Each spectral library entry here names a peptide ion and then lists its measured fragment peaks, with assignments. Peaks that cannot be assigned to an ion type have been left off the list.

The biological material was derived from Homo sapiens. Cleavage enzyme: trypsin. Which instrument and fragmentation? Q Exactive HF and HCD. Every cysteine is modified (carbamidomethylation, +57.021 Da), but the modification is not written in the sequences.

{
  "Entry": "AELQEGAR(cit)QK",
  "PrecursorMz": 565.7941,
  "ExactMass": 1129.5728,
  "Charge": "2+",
  "mz": [129.066, 129.102, 130.087, 147.113, 173.092, 201.087, 240.098, 242.150, 257.161, 258.109, 258.145, 275.172, 286.179, 314.171, 353.182, 371.192, 400.206, 409.213, 415.230, 432.258, 442.229, 457.241, 503.292, 543.290, 560.316, 671.348, 672.332, 689.358, 799.404, 800.389, 817.419, 913.473, 930.501],
  "intensity": [0.03, 0.10, 0.08, 0.15, 0.60, 1.00, 0.02, 0.31, 0.12, 0.14, 0.20, 0.24, 0.02, 0.13, 0.06, 0.06, 0.06, 0.02, 0.04, 0.07, 0.03, 0.03, 0.03, 0.14, 0.32, 0.07, 0.20, 0.40, 0.02, 0.25, 0.12, 0.14, 0.13],
  "annotation": ["int GA", "y1-H2O", "y1-NH3", "y1", "a2", "b2", "int QE-H2O", "int LQ", "y2-H2O", "int QE", "y2-NH3", "y2", "a3", "b3", "int ELQ-H2O", "int ELQ", "y7-H2O 2+", "y7 2+", "y3-NH3", "y3", "b4", "y8-NH3 2+", "y4", "y5-NH3", "y5", "y6-H2O", "y6-NH3", "y6", "y7-H2O", "y7-NH3", "y7", "y8-NH3", "y8"]
}
Assignment confidence: 0.90

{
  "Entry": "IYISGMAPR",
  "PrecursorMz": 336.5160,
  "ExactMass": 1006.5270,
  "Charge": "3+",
  "mz": [136.076, 136.590, 141.102, 158.092, 169.097, 172.108, 173.129, 175.119, 183.113, 201.123, 240.134, 249.160, 254.161, 255.145, 258.145, 272.171, 276.100, 277.154, 325.196, 326.183, 343.208, 389.184, 421.209, 474.249, 531.271, 600.293, 618.301],
  "intensity": [0.67, 0.11, 0.03, 0.12, 0.05, 0.03, 0.09, 0.88, 0.04, 0.08, 0.12, 0.47, 0.06, 0.25, 0.20, 1.00, 0.07, 0.29, 0.02, 0.04, 0.74, 0.04, 0.12, 0.10, 0.07, 0.02, 0.17],
  "annotation": ["Y immonium", "y2 2+", "int AP-CO", "y1-NH3", "int AP", "y3 2+", "int IS-CO", "y1", "int IS-H2O", "int IS", "int ISG-H2O", "a2", "y2-H2O", "y2-NH3", "int ISG", "y2", "int SGM", "b2", "y3-H2O", "y3-NH3", "y3", "int ISGM", "int YISG", "y4", "y5", "y6-H2O", "y6"]
}
Assignment confidence: 0.99

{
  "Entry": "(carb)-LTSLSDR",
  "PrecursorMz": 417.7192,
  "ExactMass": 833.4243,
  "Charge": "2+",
  "mz": [129.102, 157.097, 158.092, 175.119, 240.134, 258.146, 273.119, 290.147, 360.151, 377.177, 490.261, 559.286, 577.293, 678.341],
  "intensity": [0.86, 0.36, 0.21, 1.00, 0.14, 0.05, 0.04, 0.05, 0.10, 0.43, 0.32, 0.05, 0.70, 0.67],
  "annotation": ["a1", "b1", "y1-NH3", "y1", "b2-H2O", "b2", "y2-NH3", "y2", "y3-NH3", "y3", "y4", "y5-H2O", "y5", "y6"]
}
Assignment confidence: 0.90